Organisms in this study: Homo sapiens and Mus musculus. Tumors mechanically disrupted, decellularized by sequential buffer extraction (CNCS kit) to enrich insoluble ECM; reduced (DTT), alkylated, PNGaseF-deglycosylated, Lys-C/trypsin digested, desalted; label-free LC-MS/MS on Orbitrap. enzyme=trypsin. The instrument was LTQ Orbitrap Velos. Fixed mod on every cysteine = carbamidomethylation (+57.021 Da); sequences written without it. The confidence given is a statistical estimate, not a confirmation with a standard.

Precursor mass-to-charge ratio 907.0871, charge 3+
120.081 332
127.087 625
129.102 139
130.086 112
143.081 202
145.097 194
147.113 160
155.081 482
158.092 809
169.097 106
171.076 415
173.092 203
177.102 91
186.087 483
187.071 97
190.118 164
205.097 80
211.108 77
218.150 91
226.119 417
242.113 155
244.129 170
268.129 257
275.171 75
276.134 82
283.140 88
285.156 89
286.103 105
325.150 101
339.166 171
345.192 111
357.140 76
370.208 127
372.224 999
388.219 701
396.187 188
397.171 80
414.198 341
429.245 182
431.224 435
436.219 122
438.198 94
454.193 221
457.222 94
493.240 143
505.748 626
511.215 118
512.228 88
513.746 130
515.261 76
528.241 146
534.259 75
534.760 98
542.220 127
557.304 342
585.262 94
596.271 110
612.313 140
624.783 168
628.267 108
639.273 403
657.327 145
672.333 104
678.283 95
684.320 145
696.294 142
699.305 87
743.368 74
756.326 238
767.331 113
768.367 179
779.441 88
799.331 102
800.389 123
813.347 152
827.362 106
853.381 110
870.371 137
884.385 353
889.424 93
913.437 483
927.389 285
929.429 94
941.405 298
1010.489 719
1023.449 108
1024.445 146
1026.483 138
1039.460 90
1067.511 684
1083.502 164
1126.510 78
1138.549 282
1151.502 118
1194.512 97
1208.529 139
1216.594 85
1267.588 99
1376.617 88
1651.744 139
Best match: GAP(+15.99)GDRGEP(+15.99)GPP(+15.99)GP(+15.99)AGFAGPP(+15.99)GADGQPGAK - 25%; or GAP(+15.99)GDRGEPGP(+15.99)P(+15.99)GP(+15.99)AGFAGPP(+15.99)GADGQPGAK - 10%
Ion assignments for the leading candidate: 372.224 is y4+ | 1010.489 is y11+ | 1067.511 is y12+ | 505.748 is y11++ | 913.437 is y10+ | 226.119 is AGP internal | 557.304 is y6+ | 120.081 is imm. F | 1138.549 is y13+ | 268.129 is P(+15.99)GP internal | 756.326 is b8+ | 454.193 is PP(+15.99)GAD internal | 339.166 is AGPP(+15.99) internal | 147.113 is y1+ | 242.113 is b3+ | 129.102 is y1-H2O+ | 542.220 is P(+15.99)GADGQ internal | 800.389 is y9+ | 511.215 is PP(+15.99)GADG internal | 130.086 is y1-NH3+ | 628.267 is P(+15.99)GDRGE internal | 1023.449 is b11+ | 286.103 is P(+15.99)GD internal | 672.333 is y7+ | 325.150 is GPP(+15.99)G internal | 534.760 is y12++ isotope | 438.198 is P(+15.99)GPP(+15.99)G internal | 457.222 is y10++ | 218.150 is y2+ | 512.228 is b11++ | 283.140 is GQP internal | 276.134 is AGF internal | 397.171 is EP(+15.99)GP internal | 357.140 is AP(+15.99)GD internal | 275.171 is y3+ | 534.259 is y12++ | 743.368 is y8+